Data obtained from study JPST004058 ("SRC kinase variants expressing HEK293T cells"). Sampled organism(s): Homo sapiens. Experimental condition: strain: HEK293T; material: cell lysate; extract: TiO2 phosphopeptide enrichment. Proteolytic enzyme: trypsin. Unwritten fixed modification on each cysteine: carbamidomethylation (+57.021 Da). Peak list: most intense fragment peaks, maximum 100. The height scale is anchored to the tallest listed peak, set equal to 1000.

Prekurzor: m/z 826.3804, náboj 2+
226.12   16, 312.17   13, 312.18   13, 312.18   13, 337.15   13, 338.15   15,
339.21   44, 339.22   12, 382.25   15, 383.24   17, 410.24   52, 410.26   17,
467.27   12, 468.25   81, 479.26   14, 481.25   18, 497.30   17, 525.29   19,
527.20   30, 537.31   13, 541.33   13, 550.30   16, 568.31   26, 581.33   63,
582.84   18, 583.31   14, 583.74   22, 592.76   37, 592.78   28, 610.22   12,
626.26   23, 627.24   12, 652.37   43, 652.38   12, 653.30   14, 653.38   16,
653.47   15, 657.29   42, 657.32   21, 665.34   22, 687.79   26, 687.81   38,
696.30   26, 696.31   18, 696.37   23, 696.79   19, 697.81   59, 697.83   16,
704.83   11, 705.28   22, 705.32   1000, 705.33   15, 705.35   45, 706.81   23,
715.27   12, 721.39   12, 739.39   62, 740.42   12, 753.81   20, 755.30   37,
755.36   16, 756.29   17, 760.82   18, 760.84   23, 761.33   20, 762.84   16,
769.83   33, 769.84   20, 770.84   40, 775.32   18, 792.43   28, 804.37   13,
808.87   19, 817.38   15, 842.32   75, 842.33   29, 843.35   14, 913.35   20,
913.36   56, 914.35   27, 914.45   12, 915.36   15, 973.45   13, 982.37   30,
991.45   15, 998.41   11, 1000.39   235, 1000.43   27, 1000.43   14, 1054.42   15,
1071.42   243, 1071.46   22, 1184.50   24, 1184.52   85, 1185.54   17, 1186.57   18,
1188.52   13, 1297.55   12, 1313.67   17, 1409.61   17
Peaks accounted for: 312.18 (y2 +HR), 626.26 (y4 +Y(ph)A), 755.30 (y5 +E), 842.32 (y6 +S), 913.36 (y7 +A), 1000.39 (y8 +S), 1071.42 (y9 +A), 1184.50 (y10 +I), 592.76 (y10 2+), 1409.61 (y12 +PQ), 705.32 (y12 2+), 769.83 (y13 2+ +E), 468.25 (b4), 581.33 (b5 +I), 652.37 (b6 +A), 739.39 (b7 +S), 982.37 (y8-H2O), 527.20 (y9-H2O 2+), 696.31 (y12-H2O 2+), 760.84 (y13-H2O 2+), 761.33 (y13-NH3 2+), 721.39 (b7-H2O), 792.43 (b8-H2O), 817.38 (precursor-H2O 2+), 226.12 (int. PQ), 410.24 (int. PQIA), 568.31 (int. PQIASA)
First choice: LEPQIASASEY(ph)AHR
Confidence in the match: very high, 98%
Modifications: phosphorylation on Y11
Formula: C68H107N20O26P
Mass error: +3.6 ppm
Explained intensity: 61%
Bonds covered: 10 of 13
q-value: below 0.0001
From protein: Perilipin-3 (PLIN3, O60664)
Residues: 85-98
Protein's organism: Homo sapiens
Observed mass: 1650.746 Da
Order not shown by the fragments: P3-Q4, Y11-A12, H13-R14